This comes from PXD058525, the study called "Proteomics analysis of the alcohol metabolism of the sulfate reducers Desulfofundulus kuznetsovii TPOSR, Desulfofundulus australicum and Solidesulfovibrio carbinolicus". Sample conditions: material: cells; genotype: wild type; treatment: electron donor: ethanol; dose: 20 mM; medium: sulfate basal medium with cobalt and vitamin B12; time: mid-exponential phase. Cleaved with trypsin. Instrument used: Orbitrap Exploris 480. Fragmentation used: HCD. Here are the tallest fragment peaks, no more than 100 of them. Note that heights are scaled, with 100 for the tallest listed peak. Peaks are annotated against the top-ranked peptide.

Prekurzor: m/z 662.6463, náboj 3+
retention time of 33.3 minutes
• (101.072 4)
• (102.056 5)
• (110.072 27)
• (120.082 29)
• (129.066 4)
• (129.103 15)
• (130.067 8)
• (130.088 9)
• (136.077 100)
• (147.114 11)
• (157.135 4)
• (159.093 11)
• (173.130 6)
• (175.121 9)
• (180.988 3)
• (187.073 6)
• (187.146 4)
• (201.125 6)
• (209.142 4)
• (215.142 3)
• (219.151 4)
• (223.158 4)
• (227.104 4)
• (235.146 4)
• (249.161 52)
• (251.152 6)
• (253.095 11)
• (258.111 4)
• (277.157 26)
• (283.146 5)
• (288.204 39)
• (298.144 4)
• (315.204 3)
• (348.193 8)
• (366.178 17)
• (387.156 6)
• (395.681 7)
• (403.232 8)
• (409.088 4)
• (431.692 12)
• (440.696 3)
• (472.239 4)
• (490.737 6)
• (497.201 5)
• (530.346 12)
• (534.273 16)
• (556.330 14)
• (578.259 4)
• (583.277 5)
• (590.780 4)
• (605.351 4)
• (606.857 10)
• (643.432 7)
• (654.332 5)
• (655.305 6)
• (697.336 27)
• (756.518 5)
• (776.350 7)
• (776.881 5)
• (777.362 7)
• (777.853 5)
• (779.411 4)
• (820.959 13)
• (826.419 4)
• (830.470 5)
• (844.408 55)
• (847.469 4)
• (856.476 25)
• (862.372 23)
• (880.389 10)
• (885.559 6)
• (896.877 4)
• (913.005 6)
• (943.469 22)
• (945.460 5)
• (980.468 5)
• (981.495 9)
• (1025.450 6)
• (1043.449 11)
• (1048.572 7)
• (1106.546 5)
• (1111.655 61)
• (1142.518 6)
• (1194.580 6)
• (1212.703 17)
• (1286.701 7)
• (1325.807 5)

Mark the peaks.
{"y1 +R": 175.121, "y2 +I": 288.204, "y3 +D": 403.232, "y4 +M": 534.273, "y5 +Y": 697.336, "y6 +F": 844.408, "y7 +V": 943.469, "y7 2+": 472.239, "y8 +Y": 1106.546, "b2 +DH": 253.095, "b3 +I": 366.178, "b5 +PD": 578.259, "b8 +SQS": 880.389, "b8 2+": 440.696, "b9 +Y": 1043.449, "b10 +V": 1142.518, "b8-H2O": 862.372, "b8-H2O 2+": 431.692, "b9-H2O": 1025.450, "int. HI-CO": 223.158, "int. HI": 251.152, "immonium Q": 101.072, "immonium H": 110.072, "immonium F": 120.082, "immonium Y": 136.077}

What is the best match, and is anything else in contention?
DHIPDSQSYVFYMDIR (0.99)
Probably mixed in: YLAGEELTPEELIAGVRK, charge 3, m/z 663.37; its peaks: y1 147.114, b2 277.157, b3 348.193, y5 530.346, y6 643.432, y7 756.518, y8 885.559, y10 1111.655, y11 1212.703